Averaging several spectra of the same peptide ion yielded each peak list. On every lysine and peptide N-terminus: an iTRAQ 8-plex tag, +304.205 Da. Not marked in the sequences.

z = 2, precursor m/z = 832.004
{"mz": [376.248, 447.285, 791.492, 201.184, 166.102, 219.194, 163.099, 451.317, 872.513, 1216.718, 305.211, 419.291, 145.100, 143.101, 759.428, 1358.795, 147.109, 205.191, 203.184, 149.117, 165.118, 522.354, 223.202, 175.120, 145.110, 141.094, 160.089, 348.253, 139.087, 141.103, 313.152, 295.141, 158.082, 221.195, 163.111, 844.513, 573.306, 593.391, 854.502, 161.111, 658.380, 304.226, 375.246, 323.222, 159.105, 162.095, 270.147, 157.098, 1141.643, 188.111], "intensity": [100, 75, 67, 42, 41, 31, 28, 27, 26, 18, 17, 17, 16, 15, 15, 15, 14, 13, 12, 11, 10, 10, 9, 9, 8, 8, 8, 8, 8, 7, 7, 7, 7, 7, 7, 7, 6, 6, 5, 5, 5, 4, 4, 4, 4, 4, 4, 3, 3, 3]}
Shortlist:
1) AAPNTIPTAAK 99%
PTMs: only the fixed ones
Explained intensity: 54%
Bond coverage: 8 of 10
From protein: Branched-chain-amino-acid aminotransferase (ilvE, P0AB80)
Residues: 150-160
Species: Escherichia coli
Order not shown by the fragments: P3-N4, P7-T8
Peak identities: 451.317 (y1), 522.354 (y2), 593.391 (y3), 791.492 (y5), 1216.718 (y9), 376.248 (b1), 447.285 (b2), 658.380 (b4), 759.428 (b5), 872.513 (b6), 1141.643 (b9), 854.502 (b6-H2O), 348.253 (a1), 419.291 (a2), 844.513 (a6), 270.147 (int. PTA), 295.141 (int. PNT-H2O), 313.152 (int. PNT), 305.211 (cleaved tag)

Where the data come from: The sample is from Escherichia coli. The technique used to fragment the peptides was HCD.